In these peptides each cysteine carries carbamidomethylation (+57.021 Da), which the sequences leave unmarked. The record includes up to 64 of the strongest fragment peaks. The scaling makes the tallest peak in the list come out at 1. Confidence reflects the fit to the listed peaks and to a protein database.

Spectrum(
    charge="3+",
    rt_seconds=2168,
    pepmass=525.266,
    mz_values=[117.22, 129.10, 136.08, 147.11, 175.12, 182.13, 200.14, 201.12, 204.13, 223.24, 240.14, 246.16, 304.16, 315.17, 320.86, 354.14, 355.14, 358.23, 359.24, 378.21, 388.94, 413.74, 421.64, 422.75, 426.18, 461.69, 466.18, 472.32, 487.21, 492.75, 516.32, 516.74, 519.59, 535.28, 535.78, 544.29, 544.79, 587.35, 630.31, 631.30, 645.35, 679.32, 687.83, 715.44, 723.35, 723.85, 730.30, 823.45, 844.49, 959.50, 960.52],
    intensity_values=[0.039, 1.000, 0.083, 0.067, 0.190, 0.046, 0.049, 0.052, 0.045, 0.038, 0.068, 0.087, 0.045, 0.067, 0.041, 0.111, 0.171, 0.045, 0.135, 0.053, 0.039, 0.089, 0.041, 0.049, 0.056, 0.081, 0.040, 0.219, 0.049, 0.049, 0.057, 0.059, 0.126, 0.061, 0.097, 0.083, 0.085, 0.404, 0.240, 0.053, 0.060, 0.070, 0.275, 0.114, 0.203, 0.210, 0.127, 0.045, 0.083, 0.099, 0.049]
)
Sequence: KADGDQDEKDLLAR
Assignment confidence: almost certain, 99%
Mods: none
Molecular formula: C64H108N20O26
Theoretical neutral mass: 1572.7744 Da
Intensity explained: 56%
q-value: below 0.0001
From protein: Bifunctional cytochrome P450/NADPH--P450 reductase (BATR1942_01195, A0ABN3Z921)
Location: 226-239
Order not shown by the fragments: G4-D5
Peaks accounted for: y1 (175.12), b2-H2O (182.13), b2 (200.14), y2 (246.16), b3 (315.17), y6^2+ (358.23), y3 (359.24), y7-H2O^2+ (413.74), y7^2+ (422.75), y4 (472.32), b5 (487.21), p-NH3^3+ (519.59), y9-H2O^2+ (535.28), y9-NH3^2+ (535.78), y9^2+ (544.29), y5 (587.35), y11^2+ (630.31), y12-NH3^2+ (679.32), y12^2+ (687.83), y6 (715.44), y13^2+ (723.35), y13^2+ 13C (723.85), b7 (730.30), y7 (844.49), y8 (959.50)

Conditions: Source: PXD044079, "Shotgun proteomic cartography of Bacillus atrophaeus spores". The material is from Bacillus atrophaeus ATCC 9372. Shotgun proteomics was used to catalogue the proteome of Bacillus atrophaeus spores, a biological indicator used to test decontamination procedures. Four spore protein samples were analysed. The sample: strain: ATCC 9372; material: spores; extract: SDS-PAGE single band, trypsin digest. The digest was prepared with trypsin. Tandem mass spectra were obtained on Q Exactive HF.